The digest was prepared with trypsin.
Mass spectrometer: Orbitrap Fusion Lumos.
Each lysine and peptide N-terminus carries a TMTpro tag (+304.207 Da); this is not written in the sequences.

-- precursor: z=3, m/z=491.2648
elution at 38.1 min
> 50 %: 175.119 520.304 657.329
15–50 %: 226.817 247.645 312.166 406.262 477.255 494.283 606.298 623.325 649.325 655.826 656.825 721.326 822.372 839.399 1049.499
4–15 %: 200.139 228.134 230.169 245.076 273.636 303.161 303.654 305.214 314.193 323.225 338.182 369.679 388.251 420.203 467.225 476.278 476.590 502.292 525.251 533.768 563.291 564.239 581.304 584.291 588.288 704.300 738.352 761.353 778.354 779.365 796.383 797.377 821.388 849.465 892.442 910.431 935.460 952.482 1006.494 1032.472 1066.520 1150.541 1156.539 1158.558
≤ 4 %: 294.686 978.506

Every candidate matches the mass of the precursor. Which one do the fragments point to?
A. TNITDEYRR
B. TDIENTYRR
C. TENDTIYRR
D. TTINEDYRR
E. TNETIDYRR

Candidate A: TNITDEYRR.

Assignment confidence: very high
Interpreted peaks: 175.119 [y1+], 200.139 [int(NI-CO)], 228.134 [int(NI)], 245.076 [int(DE)], 247.645 [y3++], 303.161 [y4-H2O++], 303.654 [y4-NH3++], 305.214 [cleaved tag], 312.166 [y4++], 314.193 [y2-NH3+], 369.679 [y5++], 406.262 [b1+], 420.203 [y6++], 477.255 [y3-NH3+], 494.283 [y3+], 502.292 [b2-H2O+], 520.304 [b2+], 525.251 [y8-NH3++], 533.768 [y8++], 564.239 [int(DEYR)], 606.298 [y4-NH3+], 623.325 [y4+], 721.326 [y5-NH3+], 738.352 [y5+], 821.388 [y6-H2O+], 822.372 [y6-NH3+], 839.399 [y6+], 849.465 [b5+], 935.460 [y7-NH3+], 952.482 [y7+], 978.506 [b6+], 1049.499 [y8-NH3+], 1066.520 [y8+]